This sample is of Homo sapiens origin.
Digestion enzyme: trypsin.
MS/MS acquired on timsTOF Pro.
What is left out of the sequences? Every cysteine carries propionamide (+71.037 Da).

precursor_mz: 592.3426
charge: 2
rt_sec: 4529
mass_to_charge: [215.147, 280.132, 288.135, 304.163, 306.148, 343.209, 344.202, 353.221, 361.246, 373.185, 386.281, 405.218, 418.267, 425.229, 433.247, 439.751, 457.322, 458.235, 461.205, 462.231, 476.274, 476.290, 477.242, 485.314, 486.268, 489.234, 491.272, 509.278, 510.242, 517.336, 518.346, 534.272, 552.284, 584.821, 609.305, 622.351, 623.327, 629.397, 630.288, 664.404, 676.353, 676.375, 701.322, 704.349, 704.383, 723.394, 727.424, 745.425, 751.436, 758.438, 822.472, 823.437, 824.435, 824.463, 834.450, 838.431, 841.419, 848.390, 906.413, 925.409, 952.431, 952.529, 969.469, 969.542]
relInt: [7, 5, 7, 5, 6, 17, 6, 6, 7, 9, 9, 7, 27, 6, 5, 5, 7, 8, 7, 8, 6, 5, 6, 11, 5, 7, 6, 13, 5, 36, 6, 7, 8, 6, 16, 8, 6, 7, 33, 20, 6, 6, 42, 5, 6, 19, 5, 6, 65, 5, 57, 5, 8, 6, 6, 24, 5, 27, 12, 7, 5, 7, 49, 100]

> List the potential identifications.
TIFASFVGITK (0.99)

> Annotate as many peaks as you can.
288.135: internal FAS-H2O, 306.148: internal FAS, 361.246: y(3)+, 418.267: y(4)+, 433.247: b(4)+, 476.274: y(9)-H2O++, 517.336: y(5)+, 664.404: y(6)+, 751.436: y(7)+, 822.472: y(8)+, 823.437: b(8)+, 969.542: y(9)+

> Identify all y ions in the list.
y3, y4, y5, y6, y7, y8 and y9.